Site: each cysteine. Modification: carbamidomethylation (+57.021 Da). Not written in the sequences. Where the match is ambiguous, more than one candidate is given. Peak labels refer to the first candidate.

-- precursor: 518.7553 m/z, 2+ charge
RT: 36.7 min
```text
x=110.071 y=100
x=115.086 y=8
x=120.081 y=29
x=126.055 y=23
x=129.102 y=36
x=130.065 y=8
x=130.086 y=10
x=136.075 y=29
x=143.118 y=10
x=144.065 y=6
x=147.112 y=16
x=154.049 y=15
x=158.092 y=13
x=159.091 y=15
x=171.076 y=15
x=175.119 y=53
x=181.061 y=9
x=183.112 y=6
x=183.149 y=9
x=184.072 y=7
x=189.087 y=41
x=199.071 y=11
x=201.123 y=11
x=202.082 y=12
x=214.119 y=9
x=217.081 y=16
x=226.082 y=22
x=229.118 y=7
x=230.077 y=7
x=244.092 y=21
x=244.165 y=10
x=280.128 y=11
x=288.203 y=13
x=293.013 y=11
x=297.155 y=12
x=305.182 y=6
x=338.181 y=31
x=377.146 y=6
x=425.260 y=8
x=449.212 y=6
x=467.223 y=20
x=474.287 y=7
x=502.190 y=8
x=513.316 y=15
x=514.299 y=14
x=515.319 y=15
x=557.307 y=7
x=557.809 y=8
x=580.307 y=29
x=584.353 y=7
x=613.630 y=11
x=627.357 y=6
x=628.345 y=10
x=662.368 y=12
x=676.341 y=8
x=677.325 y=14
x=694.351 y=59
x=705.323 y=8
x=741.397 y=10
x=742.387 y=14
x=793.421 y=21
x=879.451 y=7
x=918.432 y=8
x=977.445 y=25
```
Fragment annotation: 136.075 -> Y immonium | 158.092 -> y1-NH3 | 175.119 -> y1 | 226.082 -> b2-H2O | 244.092 -> b2 | 338.181 -> y2 | 449.212 -> y3-H2O | 467.223 -> y3 | 580.307 -> y4 | 676.341 -> y5-H2O | 677.325 -> y5-NH3 | 694.351 -> y5 | 793.421 -> y6
Shortlist:
1. ENVNLEYR (0.99)
Modifications: none
Elemental formula: C44H69N13O16
Mass error: -2.4 ppm
Matched intensity: 32%
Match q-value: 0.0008
Neutral mass: 1035.496 Da
Stretches of unproven order: E1-N2

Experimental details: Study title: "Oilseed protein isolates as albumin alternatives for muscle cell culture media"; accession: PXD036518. The study tests bulk oilseed protein isolates from rapeseed, cottonseed and soybean as cheap replacements for recombinant albumin in serum-free media for bovine muscle stem cells. The isolates were characterized by shotgun proteomics to relate their protein composition to their function in culture. Protein digestion was performed with trypsin. Setup: Orbitrap Exploris 480, HCD.